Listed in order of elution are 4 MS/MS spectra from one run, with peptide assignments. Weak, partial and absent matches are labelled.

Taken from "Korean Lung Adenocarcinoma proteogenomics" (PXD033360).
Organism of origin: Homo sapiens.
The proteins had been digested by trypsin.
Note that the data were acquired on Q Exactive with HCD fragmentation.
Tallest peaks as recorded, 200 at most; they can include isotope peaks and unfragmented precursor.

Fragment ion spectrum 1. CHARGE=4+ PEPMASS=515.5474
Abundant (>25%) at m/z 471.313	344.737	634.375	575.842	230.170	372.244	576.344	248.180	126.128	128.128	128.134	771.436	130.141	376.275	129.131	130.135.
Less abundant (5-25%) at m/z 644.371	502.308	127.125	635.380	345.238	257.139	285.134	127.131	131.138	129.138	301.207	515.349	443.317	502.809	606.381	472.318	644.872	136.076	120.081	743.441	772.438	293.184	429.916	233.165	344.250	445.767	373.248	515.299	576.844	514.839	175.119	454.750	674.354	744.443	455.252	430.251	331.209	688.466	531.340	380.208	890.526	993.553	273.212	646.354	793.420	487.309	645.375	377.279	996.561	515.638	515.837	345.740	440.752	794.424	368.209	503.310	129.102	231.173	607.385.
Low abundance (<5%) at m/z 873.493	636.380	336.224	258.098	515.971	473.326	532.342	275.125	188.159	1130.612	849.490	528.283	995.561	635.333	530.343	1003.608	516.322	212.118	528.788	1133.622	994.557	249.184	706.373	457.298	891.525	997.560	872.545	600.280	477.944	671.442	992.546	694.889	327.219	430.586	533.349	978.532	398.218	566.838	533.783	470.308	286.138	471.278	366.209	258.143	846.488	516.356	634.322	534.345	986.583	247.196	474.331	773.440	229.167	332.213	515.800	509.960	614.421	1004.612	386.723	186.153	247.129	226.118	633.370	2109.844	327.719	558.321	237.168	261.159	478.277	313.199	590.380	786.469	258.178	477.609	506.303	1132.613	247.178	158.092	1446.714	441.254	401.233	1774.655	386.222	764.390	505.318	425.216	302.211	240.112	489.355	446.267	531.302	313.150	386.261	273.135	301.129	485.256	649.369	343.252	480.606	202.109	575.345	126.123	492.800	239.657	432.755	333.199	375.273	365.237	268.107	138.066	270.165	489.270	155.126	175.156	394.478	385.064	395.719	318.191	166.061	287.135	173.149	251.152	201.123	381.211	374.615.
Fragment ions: 376.275 (y1), 688.466 (y4), 344.737 (y4++), 890.526 (y6), 445.767 (y6++), 1003.608 (y7), 502.308 (y7++), 575.842 (y8++), 644.371 (y9++), 429.916 (y9+++), 301.207 (b1), 372.244 (b2), 471.313 (b3), 634.375 (b4), 771.436 (b5), 386.222 (b5++), 454.750 (b6++), 528.283 (b7++), 258.178 (y2-NH3++), 614.421 (y3-NH3), 671.442 (y4-NH3), 336.224 (y4-NH3++), 786.469 (y5-NH3), 873.493 (y6-NH3), 986.583 (y7-NH3), 566.838 (y8-H2O++), 273.212 (a1), 344.250 (a2), 443.317 (a3), 606.381 (a4), 743.441 (a5), 515.299 (prec++++), 201.123 (int. IS), 233.165 (int. FI-CO), 247.129 (int. HH-CO), 257.139 (int. HF-CO), 261.159 (int. FI), 273.135 (int. YH-CO), 275.125 (int. HH), 285.134 (int. HF), 301.129 (int. YH), 313.199 (int. GVR), 398.218 (int. HFI), 120.081 (imm F), 136.076 (imm Y), 230.170 (tag ion), 126.123 (reporter ion), 126.128 (reporter ion), 127.125 (reporter ion), 127.131 (reporter ion), 128.128 (reporter ion), 128.134 (reporter ion), 129.131 (reporter ion), 129.138 (reporter ion), 130.135 (reporter ion), 130.141 (reporter ion), 131.138 (reporter ion), 231.173 (tag ion isotope), 258.143 (int. HF-CO isotope), 286.138 (int. HF isotope), 302.211 (b1 isotope), 345.238 (y4++ isotope), 345.740 (y4++ 2nd isotope), 373.248 (b2 isotope), 377.279 (y1 isotope), 386.723 (b5++ isotope), 430.251 (y9+++ isotope), 430.586 (y9+++ 2nd isotope), 446.267 (y6++ isotope), 455.252 (b6++ isotope), 472.318 (b3 isotope), 473.326 (b3 2nd isotope), 474.331 (b3 3rd isotope), 502.809 (y7++ isotope), 503.310 (y7++ 2nd isotope), 528.788 (b7++ isotope), 576.344 (y8++ isotope), 576.844 (y8++ 2nd isotope), 607.385 (a4 isotope), 635.380 (b4 isotope), 636.380 (b4 2nd isotope), 644.872 (y9++ isotope), 645.375 (y9++ 2nd isotope), 744.443 (a5 isotope), 772.438 (b5 isotope), 773.440 (b5 2nd isotope), 891.525 (y6 isotope), 1004.612 (y7 isotope)
Best match: (tmt)-AAVYHHFISDGVRK(tmt) via the M+1 peak
Assignment confidence: secure
Modifications: a TMT 6/10/11-plex tag on the N-terminus and a TMT 6/10/11-plex tag on K14
Protein match: Complement C3 (C3, P01024)
Order not fixed by the main ion series: S9-D10, G11-R13

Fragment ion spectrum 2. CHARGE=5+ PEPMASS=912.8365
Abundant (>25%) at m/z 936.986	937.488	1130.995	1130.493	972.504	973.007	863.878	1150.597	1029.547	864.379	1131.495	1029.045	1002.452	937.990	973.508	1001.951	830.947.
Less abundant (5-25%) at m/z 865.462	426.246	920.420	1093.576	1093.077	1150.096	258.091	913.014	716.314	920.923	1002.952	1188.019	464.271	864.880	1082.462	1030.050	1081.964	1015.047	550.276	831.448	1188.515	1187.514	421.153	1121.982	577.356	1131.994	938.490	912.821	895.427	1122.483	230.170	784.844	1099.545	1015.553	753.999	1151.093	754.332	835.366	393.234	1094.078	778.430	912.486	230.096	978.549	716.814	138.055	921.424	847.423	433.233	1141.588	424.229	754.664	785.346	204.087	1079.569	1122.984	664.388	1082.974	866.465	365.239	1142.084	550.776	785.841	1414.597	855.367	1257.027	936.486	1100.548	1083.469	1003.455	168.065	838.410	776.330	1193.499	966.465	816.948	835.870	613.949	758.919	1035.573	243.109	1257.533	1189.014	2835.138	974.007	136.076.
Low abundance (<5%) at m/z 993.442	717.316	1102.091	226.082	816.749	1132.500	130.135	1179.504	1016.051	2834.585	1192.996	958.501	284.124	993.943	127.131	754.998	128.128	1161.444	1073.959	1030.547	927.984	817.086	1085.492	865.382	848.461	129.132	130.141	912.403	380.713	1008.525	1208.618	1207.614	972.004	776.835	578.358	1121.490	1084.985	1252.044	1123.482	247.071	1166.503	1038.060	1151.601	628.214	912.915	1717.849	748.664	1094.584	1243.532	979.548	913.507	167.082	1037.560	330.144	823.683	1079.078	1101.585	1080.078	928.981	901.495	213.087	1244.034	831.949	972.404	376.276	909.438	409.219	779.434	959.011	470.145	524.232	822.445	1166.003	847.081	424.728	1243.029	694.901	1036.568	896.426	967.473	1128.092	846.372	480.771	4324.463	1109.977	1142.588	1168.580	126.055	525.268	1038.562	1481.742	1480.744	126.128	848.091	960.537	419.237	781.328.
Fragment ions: 426.246 (y4), 1099.545 (y10), 550.276 (y10++), 716.314 (y13++), 784.844 (y14++), 835.366 (y15++), 863.878 (y16++), 920.420 (y17++), 613.949 (y17+++), 1001.951 (y18++), 1081.964 (y19++), 1130.493 (y20++), 753.999 (y20+++), 1187.514 (y21++), 393.234 (b1), 464.271 (b2), 577.356 (b3), 664.388 (b4), 778.430 (b5), 865.462 (b6), 978.549 (b7), 1035.573 (b8), 758.919 (b12++), 830.947 (b14++), 936.986 (b16++), 972.504 (b17++), 1029.045 (b18++), 1093.077 (b19++), 1150.096 (b20++), 409.219 (y4-NH3), 1414.597 (y13-NH3), 776.330 (y14-NH3++), 855.367 (y16-NH3++), 993.442 (y18-NH3++), 1121.490 (y20-H2O++), 1121.982 (y20-NH3++), 1243.029 (y22-NH3++), 960.537 (b7-H2O), 927.984 (b16-H2O++), 1141.588 (b20-NH3++), 365.239 (a1), 213.087 (int. PD), 230.096 (int. PC(cam)-CO), 243.109 (int. QN), 258.091 (int. PC(cam)), 284.124 (int. PDA), 421.153 (int. PC(cam)Y), 470.145 (int. HGC(cam)D), 525.268 (int. PDALQ), 136.076 (imm Y), 230.170 (tag ion), 126.128 (reporter ion), 127.131 (reporter ion), 128.128 (reporter ion), 129.132 (reporter ion), 130.135 (reporter ion), 130.141 (reporter ion), 550.776 (y10++ isotope), 578.358 (b3 isotope), 716.814 (y13++ isotope), 717.316 (y13++ 2nd isotope), 754.332 (y20+++ isotope), 754.664 (y20+++ 2nd isotope), 754.998 (y20+++ 3rd isotope), 776.835 (y14-NH3++ isotope), 779.434 (b5 isotope), 785.346 (y14++ isotope), 785.841 (y14++ 2nd isotope), 831.448 (b14++ isotope), 831.949 (b14++ 2nd isotope), 835.870 (y15++ isotope), 864.379 (y16++ isotope), 864.880 (y16++ 2nd isotope), 865.382 (y16++ 3rd isotope), 866.465 (b6 isotope), 920.923 (y17++ isotope), 921.424 (y17++ 2nd isotope), 937.488 (b16++ isotope), 937.990 (b16++ 2nd isotope), 938.490 (b16++ 3rd isotope), 973.007 (b17++ isotope), 973.508 (b17++ 2nd isotope), 974.007 (b17++ 3rd isotope), 979.548 (b7 isotope), 993.943 (y18-NH3++ isotope), 1002.452 (y18++ isotope), 1002.952 (y18++ 2nd isotope), 1003.455 (y18++ 3rd isotope), 1029.547 (b18++ isotope), 1030.050 (b18++ 2nd isotope), 1030.547 (b18++ 3rd isotope), 1036.568 (b8 isotope), 1082.462 (y19++ isotope), 1093.576 (b19++ isotope), 1094.078 (b19++ 2nd isotope), 1094.584 (b19++ 3rd isotope), 1100.548 (y10 isotope), 1122.483 (y20-NH3++ isotope), 1122.984 (y20-NH3++ 2nd isotope), 1123.482 (y20-NH3++ 3rd isotope), 1130.995 (y20++ isotope), 1131.495 (y20++ 2nd isotope), 1131.994 (y20++ 3rd isotope), 1142.084 (b20-NH3++ isotope), 1142.588 (b20-NH3++ 2nd isotope), 1150.597 (b20++ isotope), 1151.093 (b20++ 2nd isotope), 1151.601 (b20++ 3rd isotope), 1188.019 (y21++ isotope), 1188.515 (y21++ 2nd isotope), 1189.014 (y21++ 3rd isotope), 1243.532 (y22-NH3++ isotope), 1244.034 (y22-NH3++ 2nd isotope)
Best match: (tmt)-YALSNSIGPVREGSPDALQNPC(cam)YIGTHGC(cam)DTNAAC(cam)RPGPR via the M+2 peak
Assignment confidence: uncertain
Lower-ranked matches: (tmt)-YALSNSIGPVREGSPDALQN(deam)PC(cam)YIGTHGC(cam)DTNAAC(cam)RPGPR via the M+1 peak [outside chance]
Protein match: Nidogen-1 (NID1, P14543)

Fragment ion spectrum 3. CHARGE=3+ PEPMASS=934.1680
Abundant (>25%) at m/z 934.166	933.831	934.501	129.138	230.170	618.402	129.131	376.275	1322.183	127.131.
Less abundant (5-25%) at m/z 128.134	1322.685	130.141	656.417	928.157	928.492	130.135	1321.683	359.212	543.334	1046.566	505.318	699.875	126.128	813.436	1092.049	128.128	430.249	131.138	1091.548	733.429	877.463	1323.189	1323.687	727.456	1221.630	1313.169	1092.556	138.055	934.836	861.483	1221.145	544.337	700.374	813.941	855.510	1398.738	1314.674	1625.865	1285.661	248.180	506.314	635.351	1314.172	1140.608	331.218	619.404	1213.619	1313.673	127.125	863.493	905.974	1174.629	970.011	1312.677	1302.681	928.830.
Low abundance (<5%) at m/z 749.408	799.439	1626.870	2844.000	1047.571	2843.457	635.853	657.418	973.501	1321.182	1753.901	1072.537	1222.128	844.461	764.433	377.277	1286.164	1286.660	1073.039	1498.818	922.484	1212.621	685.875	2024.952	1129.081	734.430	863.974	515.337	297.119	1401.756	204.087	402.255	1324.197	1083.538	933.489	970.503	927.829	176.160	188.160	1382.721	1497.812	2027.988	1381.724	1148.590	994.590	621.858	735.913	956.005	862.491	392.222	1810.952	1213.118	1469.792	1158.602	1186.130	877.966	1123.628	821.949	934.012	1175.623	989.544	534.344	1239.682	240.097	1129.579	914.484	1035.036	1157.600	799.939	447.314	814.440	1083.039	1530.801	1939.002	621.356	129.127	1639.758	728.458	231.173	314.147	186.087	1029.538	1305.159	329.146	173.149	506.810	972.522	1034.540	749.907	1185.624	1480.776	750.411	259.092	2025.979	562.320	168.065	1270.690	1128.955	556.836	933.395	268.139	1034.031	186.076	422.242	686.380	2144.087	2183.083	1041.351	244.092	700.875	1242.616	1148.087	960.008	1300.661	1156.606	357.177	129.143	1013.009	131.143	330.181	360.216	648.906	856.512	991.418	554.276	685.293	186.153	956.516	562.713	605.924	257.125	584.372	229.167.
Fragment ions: 376.275 (y1), 505.318 (y2), 618.402 (y3), 733.429 (y4), 861.483 (y5), 989.544 (y6), 1046.566 (y7), 1174.629 (y8), 1302.681 (y9), 1401.756 (y10), 1530.801 (y11), 2144.087 (y16), 1072.537 (y16++), 1129.081 (y17++), 1185.624 (y18++), 1221.145 (y19++), 359.212 (b1), 430.249 (b2), 543.334 (b3), 656.417 (b4), 727.456 (b5), 855.510 (b6), 506.314 (b7++), 635.351 (b9++), 1398.738 (b10), 699.875 (b10++), 1497.812 (b11), 749.408 (b11++), 1625.865 (b12), 813.436 (b12++), 877.463 (b13++), 1810.952 (b14), 905.974 (b14++), 1939.002 (b15), 970.011 (b15++), 1034.031 (b16++), 1091.548 (b17++), 1148.087 (b18++), 1212.621 (b19++), 844.461 (y5-NH3), 422.242 (y5-H2O++), 972.522 (y6-NH3), 1029.538 (y7-NH3), 1156.606 (y8-H2O), 1157.600 (y8-NH3), 1285.661 (y9-NH3), 994.590 (b7-NH3), 1123.628 (b8-NH3), 562.320 (b8-NH3++), 1381.724 (b10-NH3), 1480.776 (b11-NH3), 1083.039 (b17-NH3++), 331.218 (a1), 402.255 (a2), 515.337 (a3), 927.829 (prec-H2O+++), 928.157 (prec-NH3+++), 933.831 (prec+++), 186.087 (int. QG), 244.092 (int. QD), 257.125 (int. QQ), 259.092 (int. EE), 314.147 (int. QQG), 357.177 (int. EVQ), 230.170 (tag ion), 126.128 (reporter ion), 127.125 (reporter ion), 127.131 (reporter ion), 128.128 (reporter ion), 128.134 (reporter ion), 129.127 (reporter ion), 129.131 (reporter ion), 129.138 (reporter ion), 129.143 (reporter ion), 130.135 (reporter ion), 130.141 (reporter ion), 131.138 (reporter ion), 131.143 (reporter ion), 231.173 (tag ion isotope), 360.216 (b1 isotope), 377.277 (y1 isotope), 544.337 (b3 isotope), 619.404 (y3 isotope), 635.853 (b9++ isotope), 657.418 (b4 isotope), 700.374 (b10++ isotope), 700.875 (b10++ 2nd isotope), 728.458 (b5 isotope), 734.430 (y4 isotope), 749.907 (b11++ isotope), 750.411 (b11++ 2nd isotope), 813.941 (b12++ isotope), 814.440 (b12++ 2nd isotope), 856.512 (b6 isotope), 862.491 (y5 isotope), 877.966 (b13++ isotope), 928.492 (prec-NH3+++ isotope), 928.830 (prec-NH3+++ 2nd isotope), 934.166 (prec+++ isotope), 934.501 (prec+++ 2nd isotope), 934.836 (prec+++ 3rd isotope), 1034.540 (b16++ isotope), 1035.036 (b16++ 2nd isotope), 1047.571 (y7 isotope), 1073.039 (y16++ isotope), 1083.538 (b17-NH3++ isotope), 1092.049 (b17++ isotope), 1092.556 (b17++ 2nd isotope), 1129.579 (y17++ isotope), 1148.590 (b18++ isotope), 1158.602 (y8-NH3 isotope), 1175.623 (y8 isotope), 1186.130 (y18++ isotope), 1213.118 (b19++ isotope), 1213.619 (b19++ 2nd isotope), 1286.660 (y9-NH3 isotope), 1382.721 (b10-NH3 isotope), 1498.818 (b11 isotope), 1626.870 (b12 isotope)
Best match: (tmt)-EALLAQREEEVQQGQQDLEK(tmt) via the M+1 peak
Assignment confidence: secure
Modifications: a TMT 6/10/11-plex tag on the N-terminus and a TMT 6/10/11-plex tag on K20
Protein match: A-kinase anchor protein 13 (AKAP13, Q12802)
Order not fixed by the main ion series: none

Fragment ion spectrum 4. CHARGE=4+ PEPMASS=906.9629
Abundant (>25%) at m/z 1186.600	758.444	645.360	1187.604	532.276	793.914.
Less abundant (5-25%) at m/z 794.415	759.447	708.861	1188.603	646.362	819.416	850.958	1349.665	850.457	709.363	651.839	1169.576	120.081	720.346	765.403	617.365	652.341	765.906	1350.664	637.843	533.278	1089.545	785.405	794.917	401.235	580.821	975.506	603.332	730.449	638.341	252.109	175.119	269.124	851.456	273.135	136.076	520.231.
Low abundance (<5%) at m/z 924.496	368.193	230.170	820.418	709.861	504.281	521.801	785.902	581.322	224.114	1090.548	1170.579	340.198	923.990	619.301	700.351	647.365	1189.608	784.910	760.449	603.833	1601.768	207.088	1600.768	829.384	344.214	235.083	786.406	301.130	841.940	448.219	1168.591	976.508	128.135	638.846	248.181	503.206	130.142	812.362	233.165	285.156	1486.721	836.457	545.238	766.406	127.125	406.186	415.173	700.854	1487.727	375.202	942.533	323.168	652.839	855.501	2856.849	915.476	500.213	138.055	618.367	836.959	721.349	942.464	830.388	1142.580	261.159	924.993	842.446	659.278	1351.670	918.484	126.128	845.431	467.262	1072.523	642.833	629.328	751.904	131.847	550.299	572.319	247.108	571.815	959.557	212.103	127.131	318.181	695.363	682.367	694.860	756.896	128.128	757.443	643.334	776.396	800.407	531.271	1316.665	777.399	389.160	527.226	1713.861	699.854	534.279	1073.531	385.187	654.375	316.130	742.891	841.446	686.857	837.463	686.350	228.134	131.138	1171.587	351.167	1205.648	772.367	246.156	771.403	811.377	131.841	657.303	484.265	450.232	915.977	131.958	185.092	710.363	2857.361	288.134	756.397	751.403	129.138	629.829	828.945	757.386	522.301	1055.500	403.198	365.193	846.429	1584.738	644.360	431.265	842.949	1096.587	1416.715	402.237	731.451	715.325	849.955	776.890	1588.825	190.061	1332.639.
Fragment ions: 175.119 (y1), 246.156 (y2), 406.186 (y3), 520.231 (y4), 619.301 (y5), 720.346 (y6), 819.416 (y7), 918.484 (y8), 975.506 (y9), 1186.600 (y11), 1349.665 (y12), 1486.721 (y13), 1600.768 (y14), 1713.861 (y15), 344.214 (b1), 401.235 (b2), 532.276 (b3), 645.360 (b4), 758.444 (b5), 855.501 (b6), 942.533 (b7), 389.160 (y3-NH3), 503.206 (y4-NH3), 1168.591 (y11-H2O), 1169.576 (y11-NH3), 1332.639 (y12-NH3), 1416.715 (b11-CH4SO), 504.281 (a3), 617.365 (a4), 730.449 (a5), 185.092 (int. PS), 212.103 (int. PN), 224.114 (int. NH-CO), 228.134 (int. NL), 233.165 (int. LF-CO), 252.109 (int. NH), 261.159 (int. LF), 269.124 (int. PNG), 273.135 (int. HY-CO), 285.156 (int. NLG), 301.130 (int. HY), 318.181 (int. GLF), 365.193 (int. INH), 368.193 (int. PNGV), 375.202 (int. FIN), 415.173 (int. NHY), 431.265 (int. LGLF), 467.262 (int. PNGVV), 120.081 (imm F), 136.076 (imm Y), 230.170 (tag ion), 126.128 (reporter ion), 127.125 (reporter ion), 127.131 (reporter ion), 128.128 (reporter ion), 128.135 (reporter ion), 129.138 (reporter ion), 130.142 (reporter ion), 131.138 (reporter ion), 402.237 (b2 isotope), 533.278 (b3 isotope), 534.279 (b3 2nd isotope), 618.367 (a4 isotope), 646.362 (b4 isotope), 647.365 (b4 2nd isotope), 721.349 (y6 isotope), 731.451 (a5 isotope), 759.447 (b5 isotope), 760.449 (b5 2nd isotope), 820.418 (y7 isotope), 976.508 (y9 isotope), 1170.579 (y11-NH3 isotope), 1171.587 (y11-NH3 2nd isotope), 1187.604 (y11 isotope), 1188.603 (y11 2nd isotope), 1189.608 (y11 3rd isotope), 1350.664 (y12 isotope), 1351.670 (y12 2nd isotope), 1487.727 (y13 isotope), 1601.768 (y14 isotope)
Best match: (tmt)-NGMIIPSM(ox)YNNLGLFINHYPNGVVTVNC(cam)AR via the M+1 peak
Assignment confidence: probable
Modifications: a TMT 6/10/11-plex tag on the N-terminus, oxidation on M8 and carbamidomethylation on C28
Protein match: Periostin (POSTN, Q15063)
Order not fixed by the main ion series: M8-F15, P20-N21